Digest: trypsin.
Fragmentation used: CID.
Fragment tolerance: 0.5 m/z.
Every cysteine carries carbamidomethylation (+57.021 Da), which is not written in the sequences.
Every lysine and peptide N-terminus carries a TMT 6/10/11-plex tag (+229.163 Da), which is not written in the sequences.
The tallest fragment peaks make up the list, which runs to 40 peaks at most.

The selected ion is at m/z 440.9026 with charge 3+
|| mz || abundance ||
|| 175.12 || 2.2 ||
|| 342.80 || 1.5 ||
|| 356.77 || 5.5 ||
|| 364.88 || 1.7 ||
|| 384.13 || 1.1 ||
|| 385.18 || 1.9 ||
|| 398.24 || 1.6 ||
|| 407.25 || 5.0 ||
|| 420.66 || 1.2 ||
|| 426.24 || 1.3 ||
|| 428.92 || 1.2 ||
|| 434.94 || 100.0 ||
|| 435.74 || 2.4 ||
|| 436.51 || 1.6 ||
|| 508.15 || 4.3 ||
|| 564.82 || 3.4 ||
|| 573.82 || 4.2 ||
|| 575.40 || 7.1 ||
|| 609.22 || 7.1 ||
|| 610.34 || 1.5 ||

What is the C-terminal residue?
Arginine, written R.

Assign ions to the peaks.
175.12: y1+ +R, 508.15: y4+ +AFD, 609.22: y5+ +T, 575.40: b3+ +LTM, 356.77: b4++ +H, 407.25: b5++ +T, 573.82: b8++ +AFD, 564.82: b8-H2O++, 434.94: precursor-H2O+++, 610.34: y5+ M+1

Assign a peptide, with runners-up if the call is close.
1. LTMHTAFDR: 98%

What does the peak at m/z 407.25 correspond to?
Ion b5++ is the peak at m/z 407.25: the first 5 residues (LTMHT), charge 2+.

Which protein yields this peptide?
WD repeat and FYVE domain-containing protein 3 (WDFY3, Q8IZQ1, Homo sapiens), residues 3396 to 3404; the same sequence is also encoded elsewhere (other genes: 1).